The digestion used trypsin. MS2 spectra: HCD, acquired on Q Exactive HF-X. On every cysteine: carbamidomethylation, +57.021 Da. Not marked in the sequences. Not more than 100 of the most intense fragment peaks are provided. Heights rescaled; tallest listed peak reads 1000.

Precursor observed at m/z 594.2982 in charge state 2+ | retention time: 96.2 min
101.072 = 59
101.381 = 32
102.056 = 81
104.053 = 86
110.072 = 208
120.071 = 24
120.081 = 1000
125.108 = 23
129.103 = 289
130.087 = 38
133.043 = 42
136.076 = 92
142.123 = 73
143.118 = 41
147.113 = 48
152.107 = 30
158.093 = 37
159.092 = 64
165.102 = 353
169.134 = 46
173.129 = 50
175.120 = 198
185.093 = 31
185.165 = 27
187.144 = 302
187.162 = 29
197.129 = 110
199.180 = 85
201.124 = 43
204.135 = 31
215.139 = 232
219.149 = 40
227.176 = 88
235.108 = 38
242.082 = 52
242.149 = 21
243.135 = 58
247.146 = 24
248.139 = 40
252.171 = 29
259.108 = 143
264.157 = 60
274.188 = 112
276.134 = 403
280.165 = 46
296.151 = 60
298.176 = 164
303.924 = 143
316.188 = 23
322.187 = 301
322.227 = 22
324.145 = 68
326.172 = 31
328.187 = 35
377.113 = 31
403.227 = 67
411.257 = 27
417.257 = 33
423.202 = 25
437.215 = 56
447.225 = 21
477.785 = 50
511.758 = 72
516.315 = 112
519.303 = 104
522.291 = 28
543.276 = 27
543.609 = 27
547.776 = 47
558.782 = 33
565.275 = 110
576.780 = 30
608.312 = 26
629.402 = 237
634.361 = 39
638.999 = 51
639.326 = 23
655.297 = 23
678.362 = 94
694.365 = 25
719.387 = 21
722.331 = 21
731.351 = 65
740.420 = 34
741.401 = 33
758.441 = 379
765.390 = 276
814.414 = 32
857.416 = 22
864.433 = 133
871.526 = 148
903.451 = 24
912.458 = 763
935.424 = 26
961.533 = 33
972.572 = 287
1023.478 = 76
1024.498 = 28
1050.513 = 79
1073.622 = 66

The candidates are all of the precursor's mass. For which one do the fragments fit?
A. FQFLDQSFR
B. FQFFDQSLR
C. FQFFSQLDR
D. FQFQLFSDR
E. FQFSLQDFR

Best fit: E
The b and y ions that match come to 6 for A, 5 for B, 6 for C, 5 for D and 9 for E.

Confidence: very high
Labelled peaks:
imm. F 120.081
y7 912.458
b2 276.134
y2 322.187
y6 765.390
y1 175.120
b2-NH3 259.108
y4 565.275
y5 678.362
y8-NH3 1023.478
y8-H2O++ 511.758
imm. Q 101.072
y3 437.215
a2 248.139
y1-NH3 158.093
b3 423.202
Probably co-isolated: LTTLELLEVR, charge 2, m/z 593.86; its peaks: b2 215.139, y2 274.188, b3 316.188, y3 403.227, y4 516.315, y5 629.402, y6 758.441, y7 871.526, y8 972.572, y9 1073.622